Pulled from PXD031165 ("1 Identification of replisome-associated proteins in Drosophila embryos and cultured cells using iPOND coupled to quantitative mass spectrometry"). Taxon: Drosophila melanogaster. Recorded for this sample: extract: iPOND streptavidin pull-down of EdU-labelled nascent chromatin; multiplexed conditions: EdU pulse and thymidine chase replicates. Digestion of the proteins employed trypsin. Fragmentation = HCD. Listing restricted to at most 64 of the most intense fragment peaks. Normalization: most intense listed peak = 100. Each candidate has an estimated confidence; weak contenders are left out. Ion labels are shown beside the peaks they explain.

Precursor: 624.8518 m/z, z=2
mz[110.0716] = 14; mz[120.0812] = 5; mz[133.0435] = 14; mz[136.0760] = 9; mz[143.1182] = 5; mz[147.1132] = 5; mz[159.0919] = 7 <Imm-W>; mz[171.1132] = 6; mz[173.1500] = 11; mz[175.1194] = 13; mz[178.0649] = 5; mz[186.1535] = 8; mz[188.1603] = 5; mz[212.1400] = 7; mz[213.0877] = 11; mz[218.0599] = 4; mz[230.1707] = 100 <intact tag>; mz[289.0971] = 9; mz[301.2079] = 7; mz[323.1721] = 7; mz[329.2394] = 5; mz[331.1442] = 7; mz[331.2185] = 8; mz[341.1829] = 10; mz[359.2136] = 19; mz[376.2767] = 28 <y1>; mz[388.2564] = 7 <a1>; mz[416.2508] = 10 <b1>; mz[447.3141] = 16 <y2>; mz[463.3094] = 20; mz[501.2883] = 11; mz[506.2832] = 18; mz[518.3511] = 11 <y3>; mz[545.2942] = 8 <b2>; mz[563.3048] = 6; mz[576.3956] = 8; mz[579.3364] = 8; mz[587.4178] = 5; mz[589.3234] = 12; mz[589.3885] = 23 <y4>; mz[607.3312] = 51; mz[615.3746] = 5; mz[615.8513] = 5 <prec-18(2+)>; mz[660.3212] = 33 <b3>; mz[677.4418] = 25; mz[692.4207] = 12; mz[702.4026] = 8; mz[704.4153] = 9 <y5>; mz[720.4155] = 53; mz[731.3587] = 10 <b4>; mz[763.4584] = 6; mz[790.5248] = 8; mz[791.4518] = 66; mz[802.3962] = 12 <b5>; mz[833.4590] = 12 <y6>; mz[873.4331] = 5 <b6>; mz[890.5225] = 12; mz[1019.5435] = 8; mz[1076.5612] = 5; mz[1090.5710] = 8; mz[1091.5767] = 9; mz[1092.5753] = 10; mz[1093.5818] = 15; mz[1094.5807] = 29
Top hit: (+229.16)-WEDAAAK(+229.16) - very strong
Molecular formula: C51[13C]8H91N11[15N]2O16 | Precursor error: -2.0 ppm | Bond coverage: 6 of 6 | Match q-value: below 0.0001 | Source protein: FACT complex subunit Ssrp1 (Ssrp, Q05344) | Measured neutral mass: 1247.689 Da